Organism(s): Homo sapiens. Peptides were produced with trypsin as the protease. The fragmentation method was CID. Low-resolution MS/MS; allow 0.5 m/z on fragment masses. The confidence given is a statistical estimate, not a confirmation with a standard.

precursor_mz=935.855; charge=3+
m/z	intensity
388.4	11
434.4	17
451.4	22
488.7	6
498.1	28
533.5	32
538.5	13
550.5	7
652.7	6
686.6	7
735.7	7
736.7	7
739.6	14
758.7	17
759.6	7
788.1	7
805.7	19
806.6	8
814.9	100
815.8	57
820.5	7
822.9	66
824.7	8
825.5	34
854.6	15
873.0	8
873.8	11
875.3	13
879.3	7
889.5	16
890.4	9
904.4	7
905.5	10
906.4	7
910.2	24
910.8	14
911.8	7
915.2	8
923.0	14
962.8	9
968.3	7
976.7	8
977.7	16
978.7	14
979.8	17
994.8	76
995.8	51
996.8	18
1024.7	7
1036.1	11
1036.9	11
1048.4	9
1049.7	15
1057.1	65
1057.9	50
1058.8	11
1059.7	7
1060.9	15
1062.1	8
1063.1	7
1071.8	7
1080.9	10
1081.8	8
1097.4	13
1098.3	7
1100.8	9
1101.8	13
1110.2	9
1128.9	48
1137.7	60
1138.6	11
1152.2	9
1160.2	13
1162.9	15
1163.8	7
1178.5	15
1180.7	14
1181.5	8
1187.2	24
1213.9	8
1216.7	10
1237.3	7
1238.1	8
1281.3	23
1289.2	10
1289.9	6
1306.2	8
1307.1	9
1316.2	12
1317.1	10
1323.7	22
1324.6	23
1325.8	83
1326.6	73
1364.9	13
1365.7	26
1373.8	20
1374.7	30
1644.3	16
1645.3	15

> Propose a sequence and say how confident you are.
(tmtpro)-EVPQMC(cam)IPGK(tmtpro)IEEVVLEAR
ID confidence: 0.99

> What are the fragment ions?
434.4: b1, 488.7: y4, 533.5: b2, 686.6: y6, 758.7: b4, 759.6: b4 M+1, 822.9: y12++, 875.3: b10++, 879.3: y13++, 923.0: b11-H2O++, 1024.7: y15++, 1049.7: b6, 1060.9: b13++, 1110.2: b14++, 1162.9: b7, 1163.8: b7 M+1, 1644.3: y12, 1645.3: y12 M+1